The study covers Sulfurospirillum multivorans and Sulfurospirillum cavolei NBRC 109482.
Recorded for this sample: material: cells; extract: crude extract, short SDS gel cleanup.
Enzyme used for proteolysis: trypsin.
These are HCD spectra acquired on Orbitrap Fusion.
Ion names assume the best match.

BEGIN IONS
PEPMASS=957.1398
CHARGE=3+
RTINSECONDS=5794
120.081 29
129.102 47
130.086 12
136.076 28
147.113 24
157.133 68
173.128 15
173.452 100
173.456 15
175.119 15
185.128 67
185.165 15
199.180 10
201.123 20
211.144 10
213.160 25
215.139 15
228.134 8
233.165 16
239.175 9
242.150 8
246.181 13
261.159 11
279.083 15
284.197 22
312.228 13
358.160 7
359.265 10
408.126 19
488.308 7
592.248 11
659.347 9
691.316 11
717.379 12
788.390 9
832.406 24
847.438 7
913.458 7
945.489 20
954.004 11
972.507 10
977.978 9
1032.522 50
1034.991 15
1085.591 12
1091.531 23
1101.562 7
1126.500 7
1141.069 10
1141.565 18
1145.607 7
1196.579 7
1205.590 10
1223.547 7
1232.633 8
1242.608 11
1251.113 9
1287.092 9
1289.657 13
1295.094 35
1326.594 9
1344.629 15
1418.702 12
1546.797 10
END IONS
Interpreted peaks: 147.113 (y1 +K), 246.181 (y2 +V), 359.265 (y3 +I), 488.308 (y4 +E), 717.379 (y6 +ND), 832.406 (y7 +D), 945.489 (y8 +L), 1032.522 (y9 +S), 1145.607 (y10 +I), 1232.633 (y11 +S), 1289.657 (y12 +G), 1418.702 (y13 +E), 1546.797 (y14 +K), 847.438 (y15++ +F), 185.128 (b2 +AI), 284.197 (b3 +V), 129.102 (y1-H2O), 130.086 (y1-NH3), 157.133 (a2), 358.160 (internal LDE), 120.081 (imm(F))
Rank 1: AIVC(cam)EVLDEM(ox)FKEGSISLDNDEIVK (confidence 0.90)
Mods: carbamidomethylation on C4 and oxidation on M10
Calculated mass: 2868.3773 Da
Error: +7.1 ppm
Cleavages seen: 16 of 24
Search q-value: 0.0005
From protein: ATP synthase subunit b (atpF, A0AA86E1P1)
Protein positions: 140-164
Taxon: Sulfurospirillum multivorans